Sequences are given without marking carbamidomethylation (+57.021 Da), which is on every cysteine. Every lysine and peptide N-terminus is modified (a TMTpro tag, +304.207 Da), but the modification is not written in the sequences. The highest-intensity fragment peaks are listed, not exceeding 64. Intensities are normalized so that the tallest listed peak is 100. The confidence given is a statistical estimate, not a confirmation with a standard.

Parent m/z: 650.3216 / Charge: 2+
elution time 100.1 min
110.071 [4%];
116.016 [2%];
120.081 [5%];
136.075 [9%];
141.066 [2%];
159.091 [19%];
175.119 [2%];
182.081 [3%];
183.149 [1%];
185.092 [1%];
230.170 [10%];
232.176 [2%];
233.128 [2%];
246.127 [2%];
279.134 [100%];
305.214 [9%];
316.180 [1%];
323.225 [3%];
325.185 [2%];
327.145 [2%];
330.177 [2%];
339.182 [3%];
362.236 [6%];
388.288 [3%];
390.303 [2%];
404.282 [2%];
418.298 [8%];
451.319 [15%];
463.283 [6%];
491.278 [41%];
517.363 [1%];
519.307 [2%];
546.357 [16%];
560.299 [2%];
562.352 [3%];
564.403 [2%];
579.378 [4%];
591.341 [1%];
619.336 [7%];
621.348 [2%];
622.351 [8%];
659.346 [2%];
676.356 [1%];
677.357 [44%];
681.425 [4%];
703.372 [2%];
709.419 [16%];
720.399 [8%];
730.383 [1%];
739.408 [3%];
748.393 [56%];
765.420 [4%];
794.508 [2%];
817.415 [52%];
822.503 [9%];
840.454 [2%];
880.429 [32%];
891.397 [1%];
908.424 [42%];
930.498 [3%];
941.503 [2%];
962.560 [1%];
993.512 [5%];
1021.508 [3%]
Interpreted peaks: {"136.075": "immonium Y", "159.091": "immonium W", "182.081": "y1", "279.134": "y2", "305.214": "whole tag", "362.236": "b1", "463.283": "a2", "491.278": "b2", "659.346": "b3-H2O", "677.357": "b3", "720.399": "a4", "730.383": "b4-H2O", "748.393": "b4", "880.429": "a5", "908.424": "b5", "993.512": "a6", "1021.508": "b6"}
Putative peptide: GEWACIPY, 99%
Modifications: only the fixed ones | Monoisotopic mass: 1298.6290 Da | Precursor error: -0.3 ppm | Cleavages seen: 7 of 7 | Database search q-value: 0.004 | Protein match: Fibronectin (Fn1, P11276) | Order not fixed by the main ion series: none

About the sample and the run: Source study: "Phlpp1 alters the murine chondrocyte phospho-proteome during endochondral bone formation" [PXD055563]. The biological material was derived from Mus musculus. Sample conditions: material: chondrocytes; extract: total protein (unenriched); fraction: 01. Proteins were digested with trypsin. Data acquired on Orbitrap Fusion Lumos.